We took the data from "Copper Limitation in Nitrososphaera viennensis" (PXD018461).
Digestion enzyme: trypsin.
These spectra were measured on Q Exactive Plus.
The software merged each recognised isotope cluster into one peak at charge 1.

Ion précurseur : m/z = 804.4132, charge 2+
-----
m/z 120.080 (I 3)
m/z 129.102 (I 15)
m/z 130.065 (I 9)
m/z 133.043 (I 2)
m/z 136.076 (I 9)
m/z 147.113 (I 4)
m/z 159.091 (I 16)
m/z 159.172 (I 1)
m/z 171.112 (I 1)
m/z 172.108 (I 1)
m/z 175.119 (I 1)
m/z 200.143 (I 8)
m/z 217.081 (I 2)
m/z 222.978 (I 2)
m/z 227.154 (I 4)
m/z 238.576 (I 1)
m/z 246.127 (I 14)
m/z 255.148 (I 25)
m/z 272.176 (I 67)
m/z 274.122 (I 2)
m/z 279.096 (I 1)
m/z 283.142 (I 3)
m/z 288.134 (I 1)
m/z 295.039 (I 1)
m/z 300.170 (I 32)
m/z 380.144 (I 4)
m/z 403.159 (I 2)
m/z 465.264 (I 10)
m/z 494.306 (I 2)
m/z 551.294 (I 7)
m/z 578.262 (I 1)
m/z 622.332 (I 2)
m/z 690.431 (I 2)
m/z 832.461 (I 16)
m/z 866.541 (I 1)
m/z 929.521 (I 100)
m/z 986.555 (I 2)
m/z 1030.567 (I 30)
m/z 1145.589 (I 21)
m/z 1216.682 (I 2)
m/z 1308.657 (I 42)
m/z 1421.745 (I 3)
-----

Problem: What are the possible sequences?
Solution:
  WLYDTPPIAGATFR [99%]

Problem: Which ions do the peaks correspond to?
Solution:
120.080 F immonium
136.076 Y immonium
159.091 W immonium
175.119 y1
217.081 int DT
272.176 a2
279.096 int YD
300.170 b2
380.144 int YDT
465.264 y9 2+
551.294 y5
578.262 b4
622.332 y6
832.461 y8
929.521 y9
1030.567 y10
1145.589 y11
1308.657 y12
1421.745 y13

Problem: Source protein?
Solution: Poly(3-hydroxyalkanoate) polymerase subunit PhaC (phaC, A0A060HGM9), residues 272 to 285.

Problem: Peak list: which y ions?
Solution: y1, y5, y6, y8, y9, y10, y11, y12 and y13.

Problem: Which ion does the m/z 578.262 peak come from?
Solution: That's b4 at m/z 578.262, in other words the first 4 residues (WLYD), charge 1+.

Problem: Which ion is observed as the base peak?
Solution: m/z 929.521 is due to y9, that is, the last 9 residues (PPIAGATFR), charge 1+.